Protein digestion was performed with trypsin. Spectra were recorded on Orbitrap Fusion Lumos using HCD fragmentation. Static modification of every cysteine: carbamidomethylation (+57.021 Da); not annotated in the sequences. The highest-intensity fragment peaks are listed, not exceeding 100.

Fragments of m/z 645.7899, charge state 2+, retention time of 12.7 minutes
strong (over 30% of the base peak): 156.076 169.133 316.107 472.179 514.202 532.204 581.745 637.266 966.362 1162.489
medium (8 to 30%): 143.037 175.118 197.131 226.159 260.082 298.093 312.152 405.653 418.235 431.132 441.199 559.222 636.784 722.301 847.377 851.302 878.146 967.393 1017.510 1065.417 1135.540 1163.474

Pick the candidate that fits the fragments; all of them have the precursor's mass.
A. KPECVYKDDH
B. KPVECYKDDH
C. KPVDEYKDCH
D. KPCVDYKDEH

C
Per candidate, the matched b and y ions number 5 for A, 6 for B, 10 for C and 5 for D.

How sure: 0.99
Annotation:
156.076: y(1)
226.159: b(2)
316.107: y(2)
431.132: y(3)
441.199: int PVDE
559.222: y(4)
581.745: y(9)^2
636.784: parent-H2O^2
722.301: y(5)
966.362: y(7)
1065.417: y(8)
1162.489: y(9)